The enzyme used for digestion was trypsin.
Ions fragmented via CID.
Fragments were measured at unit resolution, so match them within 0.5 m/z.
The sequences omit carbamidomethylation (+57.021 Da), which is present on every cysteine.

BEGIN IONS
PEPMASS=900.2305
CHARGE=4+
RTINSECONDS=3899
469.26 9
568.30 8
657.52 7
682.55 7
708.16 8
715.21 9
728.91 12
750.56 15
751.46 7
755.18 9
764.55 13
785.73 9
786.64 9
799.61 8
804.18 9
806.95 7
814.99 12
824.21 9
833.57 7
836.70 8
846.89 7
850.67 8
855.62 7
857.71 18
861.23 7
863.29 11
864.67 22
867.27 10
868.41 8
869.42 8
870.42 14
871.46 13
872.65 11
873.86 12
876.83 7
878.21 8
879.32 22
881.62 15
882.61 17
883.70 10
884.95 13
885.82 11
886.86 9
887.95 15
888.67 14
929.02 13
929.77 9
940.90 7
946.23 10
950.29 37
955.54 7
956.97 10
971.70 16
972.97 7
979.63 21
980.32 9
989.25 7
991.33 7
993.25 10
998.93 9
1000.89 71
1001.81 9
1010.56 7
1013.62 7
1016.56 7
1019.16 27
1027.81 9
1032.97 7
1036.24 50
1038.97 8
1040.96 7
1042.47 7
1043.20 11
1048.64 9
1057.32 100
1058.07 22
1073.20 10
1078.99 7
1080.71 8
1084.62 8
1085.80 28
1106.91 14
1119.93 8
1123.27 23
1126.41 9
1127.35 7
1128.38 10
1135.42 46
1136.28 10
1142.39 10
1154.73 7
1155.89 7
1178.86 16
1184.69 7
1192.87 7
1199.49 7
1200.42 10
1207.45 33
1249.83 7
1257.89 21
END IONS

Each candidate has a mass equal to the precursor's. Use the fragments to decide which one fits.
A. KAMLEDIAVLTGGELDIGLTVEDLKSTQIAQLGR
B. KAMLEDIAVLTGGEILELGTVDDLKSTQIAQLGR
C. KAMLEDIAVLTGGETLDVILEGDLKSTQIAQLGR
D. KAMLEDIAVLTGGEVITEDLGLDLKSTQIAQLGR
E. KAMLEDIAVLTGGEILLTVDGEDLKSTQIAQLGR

D: KAMLEDIAVLTGGEVITEDLGLDLKSTQIAQLGR. Compare the matched b and y ions: 19 for A, 21 for B, 23 for C, 28 for D and 20 for E.

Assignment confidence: 99%
Identified fragments:
mz,ion
1036.24,y(19)++
1135.42,b(22)++
1207.45,y(23)++
1085.80,y(20)++
864.67,y(16)++
1257.89,y(24)++
979.63,y(18)++
1178.86,y(22)++
764.55,b(15)++
929.02,y(17)++
657.52,y(6)+
955.54,y(9)-H2O+
1192.87,b(23)++